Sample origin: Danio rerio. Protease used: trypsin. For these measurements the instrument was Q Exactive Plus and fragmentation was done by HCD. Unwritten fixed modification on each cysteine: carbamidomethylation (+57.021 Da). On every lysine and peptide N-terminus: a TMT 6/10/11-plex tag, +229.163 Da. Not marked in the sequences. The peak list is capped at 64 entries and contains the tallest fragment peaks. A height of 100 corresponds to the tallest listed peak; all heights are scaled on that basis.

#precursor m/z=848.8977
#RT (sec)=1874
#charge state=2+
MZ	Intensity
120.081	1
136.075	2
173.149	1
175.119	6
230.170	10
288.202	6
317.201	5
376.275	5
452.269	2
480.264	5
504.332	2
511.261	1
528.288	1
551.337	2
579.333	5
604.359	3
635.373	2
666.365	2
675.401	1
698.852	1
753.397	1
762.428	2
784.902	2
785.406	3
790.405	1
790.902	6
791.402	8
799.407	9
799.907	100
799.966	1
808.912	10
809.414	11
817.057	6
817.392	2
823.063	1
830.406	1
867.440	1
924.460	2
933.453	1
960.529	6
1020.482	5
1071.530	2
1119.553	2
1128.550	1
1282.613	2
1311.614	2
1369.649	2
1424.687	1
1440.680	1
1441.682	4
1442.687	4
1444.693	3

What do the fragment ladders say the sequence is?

Converting the precursor at m/z 848.8977 (2+) to neutral mass gives 1695.781 Da.

b ladder, read from the N-terminal end, beginning with a proton (1.007):
b1 317.201: +316.194 = S with the terminal +229.16
b2 480.264: +163.063 = Y
b3 579.333: +99.069 = V
b4 666.365: +87.032 = S
b5 753.397: +87.032 = S
b ion 867.440: +114.043 = possibly N, or G + G
b ion 924.460: +57.020 = G
b ion 1071.530: +147.070 = F
b ion 1128.550: +57.020 = G
How far from the last b ion to MH+ minus water? 550.23 = an unassigned stretch

These singly charged ions give only part of the sequence: SYVSS(114.043 Da)GFG(550.23 Da).

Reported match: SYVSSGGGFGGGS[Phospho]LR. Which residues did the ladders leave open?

The gap of 114.043 is GG, calculated 114.043.
The gap of 550.23 is GGS[Phospho]LR, calculated 550.226.
Total: 1695.782 Da calculated, 1695.781 Da from the precursor.

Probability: 99%
What each peak is:
799.907	parent-H3PO4++
230.170	cleaved tag
175.119	y1+
288.202	y2+
317.201	b1+
579.333	b3+
480.264	b2+
1020.482	y12-H3PO4+
1119.553	y13-H3PO4+
1071.530	b9+
136.075	imm(Y)
924.460	b8+
666.365	b4+
1311.614	b13-H3PO4+
1282.613	y14-H3PO4+
551.337	a3+
452.269	a2+
1424.687	b14-H3PO4+
1128.550	b10+
933.453	y11-H3PO4+
753.397	b5+
120.081	imm(F)
528.288	y6-H3PO4+
867.440	b7+